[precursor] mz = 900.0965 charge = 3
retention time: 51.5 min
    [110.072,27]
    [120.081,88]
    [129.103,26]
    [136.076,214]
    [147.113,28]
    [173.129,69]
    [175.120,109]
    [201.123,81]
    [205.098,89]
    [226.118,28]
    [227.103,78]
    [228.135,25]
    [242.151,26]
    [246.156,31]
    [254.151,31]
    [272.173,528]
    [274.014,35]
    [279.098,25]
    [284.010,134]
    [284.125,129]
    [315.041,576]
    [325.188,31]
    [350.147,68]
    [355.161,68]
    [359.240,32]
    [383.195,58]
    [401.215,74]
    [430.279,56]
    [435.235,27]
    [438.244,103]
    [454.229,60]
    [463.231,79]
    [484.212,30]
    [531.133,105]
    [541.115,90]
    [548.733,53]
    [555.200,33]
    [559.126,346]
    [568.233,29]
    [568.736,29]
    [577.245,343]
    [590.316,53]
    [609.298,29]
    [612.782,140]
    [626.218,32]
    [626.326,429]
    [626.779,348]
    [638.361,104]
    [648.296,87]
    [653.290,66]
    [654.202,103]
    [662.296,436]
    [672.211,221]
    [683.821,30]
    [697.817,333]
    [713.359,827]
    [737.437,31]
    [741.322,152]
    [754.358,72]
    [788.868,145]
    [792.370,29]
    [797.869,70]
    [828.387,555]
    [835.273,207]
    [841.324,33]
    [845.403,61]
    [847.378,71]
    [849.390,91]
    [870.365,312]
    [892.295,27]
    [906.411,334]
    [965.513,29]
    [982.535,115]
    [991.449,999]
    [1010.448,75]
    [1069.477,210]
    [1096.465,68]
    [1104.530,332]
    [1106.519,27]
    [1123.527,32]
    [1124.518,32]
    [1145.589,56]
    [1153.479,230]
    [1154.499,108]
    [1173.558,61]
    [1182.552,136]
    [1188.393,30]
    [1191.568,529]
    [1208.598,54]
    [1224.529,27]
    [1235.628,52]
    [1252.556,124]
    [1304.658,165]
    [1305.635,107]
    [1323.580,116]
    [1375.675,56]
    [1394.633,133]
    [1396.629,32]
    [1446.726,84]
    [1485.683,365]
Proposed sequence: PDHIYDEPEGVAALSLYDSPQEPR
Confidence: 0.99
PTMs: none; Chemical formula: C119H176N30O42; Calculated monoisotopic mass: 2697.2558 Da; Precursor error: +4.4 ppm; Explained intensity: 64%; Cleavages seen: 19 of 23; Precursor neutral mass: 2697.268 Da; Residues the ladder does not order: P1-H3, Y5-D6, P20-Q21
Assignments:
y8 991.449
y6 713.359
y7 828.387
y10 1191.568
y2 272.173
b12²⁺ 662.296
y5 626.326
b11²⁺ 626.779
b10²⁺ 577.245
b13²⁺ 697.817
y9 1104.530
b7 870.365
b10 1153.479
imm. Y 136.076
y11 1304.658
b6 741.322
b15-H2O²⁺ 788.868
b13 1394.633
internal PEG 284.125
b11 1252.556
b12 1323.580
y1 175.120
y13 1446.726
internal LS 201.123
b4 463.231
internal EP 227.103
y3 401.215
b14²⁺ 754.358
b15²⁺ 797.869
internal LS-CO 173.129
b3 350.147
internal PQE 355.161
b9 1096.465
b12-H2O²⁺ 653.290
b16-H2O²⁺ 845.403
y10-H2O 1173.558
internal PEGVA 454.229
internal PEGV 383.195
b9²⁺ 548.733
b8²⁺ 484.212
y5-NH3 609.298
internal PQ 226.118
a4 435.235
imm. H 110.072
internal VAA 242.151
internal GVA 228.135
internal YD 279.098

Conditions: The sample was taken from Homo sapiens. The digest was prepared with trypsin. The data were collected using HCD fragmentation.